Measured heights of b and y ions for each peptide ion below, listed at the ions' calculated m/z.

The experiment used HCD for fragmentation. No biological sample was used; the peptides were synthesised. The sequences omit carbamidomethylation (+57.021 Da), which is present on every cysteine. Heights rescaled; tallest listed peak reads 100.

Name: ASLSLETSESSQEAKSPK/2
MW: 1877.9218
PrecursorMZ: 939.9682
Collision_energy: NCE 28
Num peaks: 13
244.166 41 y2+
331.198 76 y3+
359.193 18 b4+
530.330 45 y5+
760.876 19 y14++
804.392 67 y15++
860.934 52 y16++
904.450 24 y17++
961.495 56 y9+
1090.537 40 y10+
1177.570 74 y11+
1278.617 100 y12+
1407.660 78 y13+

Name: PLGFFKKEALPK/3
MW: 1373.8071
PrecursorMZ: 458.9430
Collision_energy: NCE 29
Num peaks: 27
147.113 10 y1+
211.144 19 b2+
244.166 67 y2+
268.166 7 b3+
343.216 6 y6++
357.250 4 y3+
407.263 4 y7++
409.750 4 b7++
415.234 9 b4+
428.287 7 y4+
474.271 2 b8++
480.797 10 y8++
509.790 4 b9++
554.332 9 y9++
557.329 18 y5+
562.302 4 b5+
566.332 17 b10++
582.842 100 y10++
614.858 2 b11++
639.384 82 y11++
685.424 22 y6+
690.397 3 b6+
813.519 8 y7+
947.535 1 b8+
960.588 5 y8+
1018.572 4 b9+
1131.656 2 b10+

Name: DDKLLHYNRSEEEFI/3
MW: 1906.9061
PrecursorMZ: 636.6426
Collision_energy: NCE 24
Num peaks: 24
132.102 30 y1+
231.061 1 b2+
279.170 18 y2+
359.156 1 b3+
361.695 3 b6++
408.213 1 y3+
443.227 1 b7++
472.240 2 b4+
578.299 1 b9++
585.324 2 b5+
593.772 1 y9++
621.815 1 b10++
662.302 1 y10++
686.336 4 b11++
718.844 1 y11++
722.383 2 b6+
750.857 9 b12++
775.386 2 y12++
815.379 100 b13++
839.433 3 y13++
885.446 1 b7+
888.913 78 b14++
1023.474 1 y8+
1186.537 1 y9+

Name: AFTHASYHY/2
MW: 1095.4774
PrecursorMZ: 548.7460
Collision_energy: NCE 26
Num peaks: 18
182.081 11 y1+
219.113 26 b2+
319.140 24 y2+
320.160 7 b3+
389.169 53 y6++
439.693 100 y7++
457.219 10 b4+
458.209 72 b8++
482.203 5 y3+
513.227 23 y8++
528.257 12 b5+
569.235 17 y4+
615.289 7 b6+
640.273 49 y5+
777.331 39 y6+
778.352 29 b7+
878.379 45 y7+
915.411 10 b8+

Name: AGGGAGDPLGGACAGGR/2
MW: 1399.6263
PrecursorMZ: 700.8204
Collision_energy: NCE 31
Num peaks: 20
186.087 3 b3+
243.109 13 b4+
289.162 7 y3+
314.146 11 b5+
353.158 6 y8++
360.199 5 y4+
371.167 3 b6+
458.227 20 y10++
486.194 19 b7+
515.740 3 y11++
520.230 8 y5+
608.280 5 y14++
648.288 11 y7+
665.302 5 y16++
696.331 9 b9+
705.310 36 y8+
818.394 7 y9+
915.447 100 y10+
1030.474 10 y11+
1087.495 21 y12+

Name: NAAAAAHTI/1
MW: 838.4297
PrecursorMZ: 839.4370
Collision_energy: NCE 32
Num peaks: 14
186.087 14 b2+
233.150 4 y2+
257.124 24 b3+
328.162 39 b4+
370.208 100 y3+
399.199 47 b5+
441.246 33 y4+
470.236 42 b6+
512.283 20 y5+
583.320 15 y6+
607.295 75 b7+
654.357 14 y7+
708.342 60 b8+
725.394 6 y8+

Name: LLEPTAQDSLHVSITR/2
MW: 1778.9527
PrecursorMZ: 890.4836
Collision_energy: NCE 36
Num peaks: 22
175.119 27 y1+
227.175 77 b2+
276.167 20 y2+
356.218 8 b3+
389.251 11 y3+
456.767 4 y8++
476.283 84 y4+
514.280 6 y9++
575.351 60 y5+
578.309 8 y10++
613.828 17 y11++
664.352 13 y12++
712.410 89 y6+
712.878 37 y13++
825.494 28 y7+
912.526 100 y8+
1027.553 77 y9+
1155.612 53 y10+
1226.649 48 y11+
1327.696 31 y12+
1424.749 77 y13+
1553.792 11 y14+

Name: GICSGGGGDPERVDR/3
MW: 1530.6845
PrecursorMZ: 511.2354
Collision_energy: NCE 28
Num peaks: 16
171.113 9 b2+
175.119 7 y1+
273.161 1 y4++
290.146 1 y2+
331.143 8 b3+
386.209 50 y6++
389.214 1 y3+
443.723 1 y7++
472.233 2 y8++
500.744 6 y9++
529.255 16 y10++
545.315 1 y4+
557.765 58 y11++
601.281 86 y12++
681.297 100 y13++
771.411 5 y6+

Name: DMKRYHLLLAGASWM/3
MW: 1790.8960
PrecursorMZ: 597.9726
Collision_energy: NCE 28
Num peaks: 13
150.058 45 y1+
336.138 14 y2+
423.170 2 y3+
472.742 3 b7++
529.284 6 b8++
585.826 13 b9++
621.345 14 b10++
649.856 15 b11++
685.374 48 b12++
728.890 100 b13++
821.930 24 b14++
944.477 1 b7+
1057.561 3 b8+

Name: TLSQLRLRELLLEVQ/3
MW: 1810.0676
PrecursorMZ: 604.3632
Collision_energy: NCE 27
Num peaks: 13
147.076 43 y1+
215.139 2 b2+
246.145 11 y2+
375.187 1 y3+
484.804 1 b8++
549.325 1 b9++
605.867 1 b10++
662.409 6 b11++
718.951 14 b12++
783.472 100 b13++
798.975 7 y13++
833.007 70 b14++
855.517 1 y14++

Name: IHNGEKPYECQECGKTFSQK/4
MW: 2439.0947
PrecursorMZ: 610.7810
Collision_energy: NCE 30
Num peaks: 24
147.113 11 y1+
251.150 62 b2+
365.193 9 b3+
470.238 4 b8++
478.237 11 y8++
509.272 4 y4+
551.257 6 b5+
587.924 24 y14+++
606.788 21 y10++
610.320 13 y5+
630.622 4 y15+++
678.804 6 b11++
679.352 3 b6+
686.803 9 y11++
692.644 11 y17+++
693.640 6 b17+++
722.651 3 b18+++
730.658 100 y18+++
743.325 4 b12++
751.324 8 y12++
776.344 11 y19+++
832.856 8 y13++
881.382 30 y14++
955.467 4 y8+